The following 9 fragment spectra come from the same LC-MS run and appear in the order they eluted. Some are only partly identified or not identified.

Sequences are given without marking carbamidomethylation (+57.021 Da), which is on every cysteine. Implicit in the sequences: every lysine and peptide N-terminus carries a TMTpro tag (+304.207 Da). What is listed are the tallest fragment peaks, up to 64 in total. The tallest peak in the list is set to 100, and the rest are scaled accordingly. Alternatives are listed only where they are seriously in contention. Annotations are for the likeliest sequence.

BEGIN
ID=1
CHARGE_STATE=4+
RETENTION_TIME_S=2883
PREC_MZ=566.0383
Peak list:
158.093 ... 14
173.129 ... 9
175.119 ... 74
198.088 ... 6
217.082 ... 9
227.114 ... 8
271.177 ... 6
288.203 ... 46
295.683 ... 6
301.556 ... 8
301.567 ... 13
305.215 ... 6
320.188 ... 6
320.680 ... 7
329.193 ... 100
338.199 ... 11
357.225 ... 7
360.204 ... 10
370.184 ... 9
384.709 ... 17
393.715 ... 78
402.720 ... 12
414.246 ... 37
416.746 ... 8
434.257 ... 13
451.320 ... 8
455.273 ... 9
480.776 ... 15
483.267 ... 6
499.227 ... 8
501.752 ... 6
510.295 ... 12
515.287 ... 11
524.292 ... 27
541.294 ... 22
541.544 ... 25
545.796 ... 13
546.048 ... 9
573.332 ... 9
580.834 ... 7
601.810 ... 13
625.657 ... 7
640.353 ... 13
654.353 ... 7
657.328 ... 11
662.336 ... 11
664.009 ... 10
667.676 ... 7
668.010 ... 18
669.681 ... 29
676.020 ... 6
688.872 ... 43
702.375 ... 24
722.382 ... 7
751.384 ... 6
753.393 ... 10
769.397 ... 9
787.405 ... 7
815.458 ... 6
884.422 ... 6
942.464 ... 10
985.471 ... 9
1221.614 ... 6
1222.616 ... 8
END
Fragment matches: 158.09: y1-NH3, 175.12: y1, 217.08: internal-TD, 271.18: y2-NH3, 288.20: y2, 295.68: b2++, 305.22: cleaved tag, 329.19: y6-H3PO4++, 357.23: y3-H3PO4, 360.20: b3++, 393.72: y7-H3PO4++, 414.25: y4-H3PO4, 416.75: b4++, 434.26: b1, 480.78: b5++, 501.75: y9-H3PO4++, 515.29: b6-H2O++, 524.29: b6++, 541.29: p-H3PO4++++, 541.54: p-H3PO4++++ isotope, 573.33: b2-NH3, 580.83: b7++, 601.81: y11-H3PO4++, 688.87: b9++, 702.38: b3-NH3, 722.38: y13-H3PO4++, 753.39: b10++, 815.46: b4-NH3
Proposed sequence: EREIQSITDESRGS[Phospho]IR isolated at M+1 (98%)

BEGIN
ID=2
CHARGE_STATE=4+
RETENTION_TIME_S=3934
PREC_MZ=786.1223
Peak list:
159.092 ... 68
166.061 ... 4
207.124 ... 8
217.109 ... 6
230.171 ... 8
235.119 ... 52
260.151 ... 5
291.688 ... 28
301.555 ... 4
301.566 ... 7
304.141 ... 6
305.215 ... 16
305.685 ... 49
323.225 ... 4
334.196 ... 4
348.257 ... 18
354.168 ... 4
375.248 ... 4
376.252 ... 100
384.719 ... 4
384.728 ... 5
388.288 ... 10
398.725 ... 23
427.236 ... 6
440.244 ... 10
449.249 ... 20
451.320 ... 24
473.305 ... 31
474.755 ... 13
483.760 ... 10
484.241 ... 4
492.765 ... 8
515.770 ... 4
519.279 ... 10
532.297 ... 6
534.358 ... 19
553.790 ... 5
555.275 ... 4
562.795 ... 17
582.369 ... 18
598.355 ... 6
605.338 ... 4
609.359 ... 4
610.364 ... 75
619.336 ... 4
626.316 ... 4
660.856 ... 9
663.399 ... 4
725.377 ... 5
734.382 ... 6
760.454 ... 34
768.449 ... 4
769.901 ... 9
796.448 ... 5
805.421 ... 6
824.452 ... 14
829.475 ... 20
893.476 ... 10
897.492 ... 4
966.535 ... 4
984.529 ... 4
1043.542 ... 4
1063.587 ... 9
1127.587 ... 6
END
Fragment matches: 159.09: immonium W, 207.12: internal-PH-CO, 235.12: internal-PH, 305.22: cleaved tag, 305.69: b3++, 348.26: a1, 376.25: b1, 398.73: b4++, 440.24: b5-H2O++, 449.25: b5++, 451.32: y1, 473.31: b2, 483.76: b6-H3PO4++, 515.77: y6-H3PO4++, 519.28: b7-H3PO4++, 534.36: y2-CH4SO, 562.80: b8-H3PO4++, 582.37: a3, 598.36: y2, 610.36: b3, 619.34: b9-H3PO4++, 663.40: y3-CH4SO, 734.38: b11-H3PO4++, 760.45: y4-CH4SO, 768.45: a4, 769.90: b12-H3PO4++, 796.45: b4, 805.42: b13-H3PO4++, 824.45: y4, 893.48: y5-H3PO4, 897.49: b5, 1127.59: y7-H3PO4
Proposed sequence: APHWTS[Phospho]ASLTEAAAHPHS[Phospho]PEM[Oxidation]K isolated at M+1 (60%); else APHWTSAS[Phospho]LTEAAAHPHS[Phospho]PEM[Oxidation]K isolated at M+1 (35%)
Too few site-determining ions to place the modification firmly.

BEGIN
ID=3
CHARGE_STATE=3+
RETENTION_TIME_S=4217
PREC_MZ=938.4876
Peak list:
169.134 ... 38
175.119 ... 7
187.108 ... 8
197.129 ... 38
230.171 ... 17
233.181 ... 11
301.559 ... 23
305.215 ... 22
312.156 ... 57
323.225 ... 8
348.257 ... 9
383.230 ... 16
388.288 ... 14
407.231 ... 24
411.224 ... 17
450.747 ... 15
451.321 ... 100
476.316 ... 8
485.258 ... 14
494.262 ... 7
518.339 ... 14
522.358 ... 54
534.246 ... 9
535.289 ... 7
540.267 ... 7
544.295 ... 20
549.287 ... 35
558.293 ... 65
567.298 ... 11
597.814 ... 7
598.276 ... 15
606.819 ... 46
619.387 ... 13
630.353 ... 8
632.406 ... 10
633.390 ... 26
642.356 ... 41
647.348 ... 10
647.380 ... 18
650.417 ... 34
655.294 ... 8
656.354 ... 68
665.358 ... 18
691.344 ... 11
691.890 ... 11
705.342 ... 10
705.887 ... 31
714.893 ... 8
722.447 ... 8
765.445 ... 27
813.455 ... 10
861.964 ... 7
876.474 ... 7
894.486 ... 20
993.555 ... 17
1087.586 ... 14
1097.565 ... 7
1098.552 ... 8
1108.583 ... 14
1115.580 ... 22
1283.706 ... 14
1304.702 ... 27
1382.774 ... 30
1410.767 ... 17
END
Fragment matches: 169.13: internal-PV-CO, 197.13: internal-PV, 305.22: cleaved tag, 312.16: internal-PVD, 383.23: y4++, 407.23: b5-H3PO4++, 411.22: internal-VPVD, 450.75: b6-H3PO4++, 451.32: y1, 494.26: b7-H3PO4++, 518.34: b2, 522.36: y2, 534.25: b7-H2O++, 540.27: internal-PVDVE, 558.29: b8-H3PO4++, 598.28: b8-H2O++, 606.82: b9-H3PO4++, 619.39: a3, 630.35: b3-NH3, 632.41: y3-H2O, 633.39: y3-NH3, 647.38: b3, 650.42: y3, 655.29: internal-PVDVED, 656.35: b10-H3PO4++, 705.34: b10++, 705.89: b11-H3PO4++, 765.45: y4, 813.46: b5-H3PO4, 876.47: y5-H2O, 894.49: y5, 993.56: y6, 1108.58: y7, 1115.58: b8-H3PO4, 1304.70: y9, 1410.77: b11-H3PO4
Proposed sequence: GREPS[Phospho]SSQPVVPVDVEDQAK isolated at M+1 (90%); else GREPSS[Phospho]SQPVVPVDVEDQAK isolated at M+1 (5%)
Too few site-determining ions to place the modification firmly.

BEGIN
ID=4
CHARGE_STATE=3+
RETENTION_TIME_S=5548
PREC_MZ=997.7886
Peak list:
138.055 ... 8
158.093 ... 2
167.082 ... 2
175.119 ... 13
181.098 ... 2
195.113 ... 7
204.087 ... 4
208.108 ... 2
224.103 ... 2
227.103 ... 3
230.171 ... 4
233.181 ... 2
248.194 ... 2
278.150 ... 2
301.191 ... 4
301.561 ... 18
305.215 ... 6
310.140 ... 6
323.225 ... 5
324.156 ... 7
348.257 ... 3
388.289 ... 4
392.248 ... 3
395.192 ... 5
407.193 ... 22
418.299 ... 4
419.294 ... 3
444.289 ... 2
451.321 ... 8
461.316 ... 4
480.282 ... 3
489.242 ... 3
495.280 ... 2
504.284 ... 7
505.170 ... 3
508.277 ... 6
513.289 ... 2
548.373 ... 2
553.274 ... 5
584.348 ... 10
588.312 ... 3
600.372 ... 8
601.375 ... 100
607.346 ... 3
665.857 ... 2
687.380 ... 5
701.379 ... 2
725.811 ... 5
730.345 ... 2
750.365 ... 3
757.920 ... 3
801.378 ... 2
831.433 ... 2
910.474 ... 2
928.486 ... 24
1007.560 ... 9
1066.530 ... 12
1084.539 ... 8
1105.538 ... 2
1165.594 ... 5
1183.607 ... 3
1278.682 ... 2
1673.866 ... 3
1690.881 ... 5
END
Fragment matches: 158.09: y1-NH3, 175.12: y1, 181.10: y3++, 195.11: internal-PP, 227.10: internal-PE, 301.19: b3-H3PO4++, 305.22: cleaved tag, 324.16: internal-PPE, 395.19: internal-PPEA, 461.32: b1, 489.24: y4, 505.17: internal-T[Phospho]PPE, 508.28: internal-PPEAL, 553.27: b7-H3PO4++, 588.31: y5, 601.38: b3-H3PO4, 607.35: internal-PPEALV, 687.38: y6, 750.37: b11-H3PO4++, 831.43: y8, 910.47: y9-H2O, 928.49: y9, 1084.54: y11-H3PO4, 1105.54: b7-H3PO4, 1183.61: y12-H3PO4, 1690.88: y17-H3PO4
Proposed sequence: RGT[Phospho]PPET[Phospho]PPEALVSS[Phospho]PGSVVQADR (90%); else RGT[Phospho]PPET[Phospho]PPEALVS[Phospho]SPGSVVQADR (10%)
Too few site-determining ions to place the modification firmly.

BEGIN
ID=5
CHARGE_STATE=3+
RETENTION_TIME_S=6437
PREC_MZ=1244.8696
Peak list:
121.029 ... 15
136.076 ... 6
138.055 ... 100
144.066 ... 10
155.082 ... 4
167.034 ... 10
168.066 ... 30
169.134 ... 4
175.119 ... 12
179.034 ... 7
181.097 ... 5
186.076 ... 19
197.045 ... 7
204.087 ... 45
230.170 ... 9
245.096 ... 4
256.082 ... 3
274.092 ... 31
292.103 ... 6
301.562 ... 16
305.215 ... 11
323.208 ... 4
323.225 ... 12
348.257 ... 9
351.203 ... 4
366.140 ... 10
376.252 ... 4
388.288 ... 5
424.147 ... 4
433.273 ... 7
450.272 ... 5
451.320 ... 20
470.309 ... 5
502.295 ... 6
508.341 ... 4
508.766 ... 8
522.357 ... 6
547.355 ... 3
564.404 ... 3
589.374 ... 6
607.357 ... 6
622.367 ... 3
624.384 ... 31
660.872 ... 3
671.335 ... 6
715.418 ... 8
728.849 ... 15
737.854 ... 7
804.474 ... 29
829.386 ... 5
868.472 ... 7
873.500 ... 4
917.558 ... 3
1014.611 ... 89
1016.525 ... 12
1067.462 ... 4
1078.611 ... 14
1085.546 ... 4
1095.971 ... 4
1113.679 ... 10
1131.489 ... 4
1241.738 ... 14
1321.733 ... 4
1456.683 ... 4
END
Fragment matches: 136.08: immonium Y, 175.12: y1, 305.22: cleaved tag, 433.27: b1, 470.31: y4, 508.77: b6-H3PO4++, 589.37: b2, 607.36: y6-NH3, 624.38: y6, 715.42: b4-H3PO4, 737.85: b10-H3PO4++, 804.47: y8-CH4SO, 868.47: y8, 917.56: y9-CH4SO, 1014.61: y10-CH4SO, 1016.53: b6-H3PO4, 1078.61: y10, 1113.68: y11-CH4SO, 1241.74: y13-CH4SO
Proposed sequence: QRGS[Phospho]WDSQQDGS[Phospho]GYES[Phospho]DGAVPLPM[Oxidation]PGPVVR (35%); else QRGS[Phospho]WDSQQDGSGY[Phospho]ES[Phospho]DGAVPLPM[Oxidation]PGPVVR (30%); else QRGS[Phospho]WDSQQDGS[Phospho]GY[Phospho]ESDGAVPLPM[Oxidation]PGPVVR (20%)
Too few site-determining ions to place the modification firmly.

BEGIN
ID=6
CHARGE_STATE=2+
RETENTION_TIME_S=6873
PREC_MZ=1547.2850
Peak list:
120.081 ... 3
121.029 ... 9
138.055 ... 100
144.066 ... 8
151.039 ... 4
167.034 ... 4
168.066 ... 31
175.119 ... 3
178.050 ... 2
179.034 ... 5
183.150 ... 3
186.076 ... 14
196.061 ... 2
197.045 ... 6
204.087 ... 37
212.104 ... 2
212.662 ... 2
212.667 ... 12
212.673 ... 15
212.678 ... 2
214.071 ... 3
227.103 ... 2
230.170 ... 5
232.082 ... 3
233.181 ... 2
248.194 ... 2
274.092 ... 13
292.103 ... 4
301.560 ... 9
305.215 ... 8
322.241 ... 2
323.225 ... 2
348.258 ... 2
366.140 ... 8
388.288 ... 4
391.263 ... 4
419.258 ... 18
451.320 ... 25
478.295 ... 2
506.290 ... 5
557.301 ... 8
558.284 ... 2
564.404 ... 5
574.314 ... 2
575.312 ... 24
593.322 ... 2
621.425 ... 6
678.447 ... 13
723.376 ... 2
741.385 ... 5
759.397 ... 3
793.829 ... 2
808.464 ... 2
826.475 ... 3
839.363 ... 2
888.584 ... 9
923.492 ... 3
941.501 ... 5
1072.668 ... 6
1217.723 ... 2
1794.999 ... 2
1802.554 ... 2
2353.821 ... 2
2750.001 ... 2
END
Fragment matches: 120.08: immonium F, 305.22: cleaved tag, 391.26: a1, 419.26: b1, 451.32: y1, 478.30: a2, 506.29: b2, 564.40: y2, 575.31: b3-H2O, 593.32: b3, 621.43: y3, 678.45: y4, 759.40: b5-H2O, 888.58: y6, 1072.67: y8
Proposed sequence: NSSPSISPNTSFASDGS[Phospho]PSPLGGIK isolated at M+1 (30%); else NSS[Phospho]PSISPNTSFASDGSPSPLGGIK isolated at M+1 (15%); else NSSPS[Phospho]ISPNTSFASDGSPSPLGGIK isolated at M+1 (15%); else NSSPSIS[Phospho]PNTSFASDGSPSPLGGIK isolated at M+1 (10%)
Too few site-determining ions to place the modification firmly.

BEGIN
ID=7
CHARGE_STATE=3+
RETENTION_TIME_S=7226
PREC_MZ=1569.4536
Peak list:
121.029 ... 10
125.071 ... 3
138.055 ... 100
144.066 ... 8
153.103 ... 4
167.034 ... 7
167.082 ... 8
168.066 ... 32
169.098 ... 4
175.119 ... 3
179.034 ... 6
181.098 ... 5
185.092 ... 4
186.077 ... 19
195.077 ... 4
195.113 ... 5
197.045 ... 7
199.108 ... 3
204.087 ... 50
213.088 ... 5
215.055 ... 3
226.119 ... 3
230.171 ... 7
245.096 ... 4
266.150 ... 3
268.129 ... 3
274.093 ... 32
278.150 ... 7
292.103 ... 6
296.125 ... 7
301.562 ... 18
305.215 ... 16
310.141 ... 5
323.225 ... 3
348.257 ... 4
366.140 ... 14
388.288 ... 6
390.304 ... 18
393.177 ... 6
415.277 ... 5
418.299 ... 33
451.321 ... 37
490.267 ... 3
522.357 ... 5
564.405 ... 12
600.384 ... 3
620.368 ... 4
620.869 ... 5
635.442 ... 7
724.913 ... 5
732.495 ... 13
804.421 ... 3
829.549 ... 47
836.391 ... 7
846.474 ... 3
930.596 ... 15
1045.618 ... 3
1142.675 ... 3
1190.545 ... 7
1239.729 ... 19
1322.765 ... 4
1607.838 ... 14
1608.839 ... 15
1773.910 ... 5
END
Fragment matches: 266.15: internal-PPA, 305.22: cleaved tag, 310.14: internal-PPD, 390.30: a1, 415.28: y5++, 418.30: b1, 451.32: y1, 490.27: internal-PPPPT, 564.41: y2, 620.37: y9++, 620.87: y9++ isotope, 635.44: y3, 732.50: y4, 804.42: b12++, 829.55: y5, 930.60: y6, 1045.62: y7, 1142.68: y8, 1239.73: y9, 1322.77: y10-H3PO4, 1607.84: b12, 1608.84: b12 isotope, 1773.91: b14-H3PO4
Proposed sequence: IPQEPRPSPEGDPS[Phospho]PPPPPTPM[Oxidation]SALVPDT[Phospho]PPDTPPALK isolated at M+2 (65%); else IPQEPRPSPEGDPSPPPPPT[Phospho]PM[Oxidation]SALVPDT[Phospho]PPDTPPALK isolated at M+2 (15%); else IPQEPRPSPEGDPSPPPPPTPM[Oxidation]S[Phospho]ALVPDT[Phospho]PPDTPPALK isolated at M+2 (5%)
Too few site-determining ions to place the modification firmly.

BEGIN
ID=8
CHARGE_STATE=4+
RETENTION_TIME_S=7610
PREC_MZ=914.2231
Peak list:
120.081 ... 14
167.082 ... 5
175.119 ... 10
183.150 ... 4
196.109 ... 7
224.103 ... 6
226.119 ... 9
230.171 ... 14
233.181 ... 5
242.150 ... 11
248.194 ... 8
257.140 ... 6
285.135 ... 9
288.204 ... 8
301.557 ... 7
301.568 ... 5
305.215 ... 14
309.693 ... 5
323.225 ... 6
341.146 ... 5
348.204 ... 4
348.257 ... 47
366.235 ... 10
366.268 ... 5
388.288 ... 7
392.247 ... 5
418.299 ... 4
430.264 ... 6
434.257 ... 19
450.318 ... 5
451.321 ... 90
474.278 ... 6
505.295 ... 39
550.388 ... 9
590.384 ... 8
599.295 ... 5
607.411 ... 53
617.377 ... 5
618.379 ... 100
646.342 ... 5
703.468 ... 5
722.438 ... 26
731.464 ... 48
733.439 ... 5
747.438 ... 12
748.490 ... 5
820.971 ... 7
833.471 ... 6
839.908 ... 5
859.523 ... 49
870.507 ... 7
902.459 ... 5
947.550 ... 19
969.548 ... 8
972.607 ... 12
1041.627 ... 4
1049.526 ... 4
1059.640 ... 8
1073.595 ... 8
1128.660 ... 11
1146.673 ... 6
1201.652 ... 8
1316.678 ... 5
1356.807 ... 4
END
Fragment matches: 120.08: immonium F, 226.12: internal-PQ, 242.15: internal-LQ, 257.14: internal-HF-CO, 285.14: internal-HF, 305.22: cleaved tag, 341.15: internal-PQD, 348.20: internal-PLH, 434.26: b1, 451.32: y1, 474.28: y6++, 505.30: b2, 550.39: y2, 590.38: a3, 607.41: y3, 618.38: b3, 703.47: a4, 722.44: y4, 731.46: b4, 747.44: b11++, 820.97: b12++, 833.47: y5-NH3, 859.52: b5, 870.51: b13++, 902.46: b22+++, 947.55: y6, 972.61: b6, 1041.63: b7-H2O, 1059.64: b7, 1073.60: y8-H3PO4, 1128.66: b8-H2O, 1146.67: b8, 1201.65: y10-H3PO4, 1356.81: b10
Proposed sequence: EALLQLSSPLHFVNTHFNGAGS[Phospho]PQDGVK isolated at M+2 (45%); else EALLQLSSPLHFVNT[Phospho]HFN[Deamidated]GAGSPQDGVK isolated at M+1 (35%); else EALLQLSSPLHFVN[Deamidated]T[Phospho]HFNGAGSPQDGVK isolated at M+1 (15%)

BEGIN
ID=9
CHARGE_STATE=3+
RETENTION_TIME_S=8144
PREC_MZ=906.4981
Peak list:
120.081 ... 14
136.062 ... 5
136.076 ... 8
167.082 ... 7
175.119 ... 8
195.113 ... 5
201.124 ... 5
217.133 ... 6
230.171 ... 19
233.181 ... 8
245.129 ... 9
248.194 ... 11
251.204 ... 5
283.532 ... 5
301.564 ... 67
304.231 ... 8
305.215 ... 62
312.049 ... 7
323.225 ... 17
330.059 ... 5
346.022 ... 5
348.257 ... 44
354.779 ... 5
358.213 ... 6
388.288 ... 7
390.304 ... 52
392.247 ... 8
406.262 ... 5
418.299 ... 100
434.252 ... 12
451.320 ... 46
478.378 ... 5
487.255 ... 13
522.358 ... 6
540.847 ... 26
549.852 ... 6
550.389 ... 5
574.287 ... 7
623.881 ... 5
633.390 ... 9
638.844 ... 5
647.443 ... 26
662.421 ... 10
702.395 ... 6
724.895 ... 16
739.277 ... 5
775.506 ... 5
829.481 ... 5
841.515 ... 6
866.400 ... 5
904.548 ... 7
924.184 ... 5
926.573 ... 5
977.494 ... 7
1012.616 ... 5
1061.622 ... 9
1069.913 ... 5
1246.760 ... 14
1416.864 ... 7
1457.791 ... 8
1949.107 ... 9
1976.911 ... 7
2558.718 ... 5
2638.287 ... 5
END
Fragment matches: 120.08: immonium F, 305.22: cleaved tag, 358.21: internal-PFL, 390.30: a1, 418.30: b1, 451.32: y1, 487.26: internal-PFLE, 540.85: y7-H3PO4++, 550.39: y2, 647.44: y3, 662.42: b3, 775.51: b4, 904.55: b5
Proposed sequence: IPFLES[Phospho]LGLPSPPRT[Phospho]PVK isolated at M+1 (35%); else IPFLESLGLPS[Phospho]PPRT[Phospho]PVK isolated at M+1 (30%); else IPFLES[Phospho]LGLPS[Phospho]PPRTPVK isolated at M+1 (25%)
Too few site-determining ions to place the modification firmly.

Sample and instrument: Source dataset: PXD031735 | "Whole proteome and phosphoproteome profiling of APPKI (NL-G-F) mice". The sample derives from Mus musculus. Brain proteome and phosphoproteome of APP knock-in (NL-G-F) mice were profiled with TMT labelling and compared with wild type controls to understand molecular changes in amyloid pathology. Recorded for this sample: material: brain. Proteins were digested with trypsin. Note that the data were acquired on Q Exactive HF with HCD fragmentation.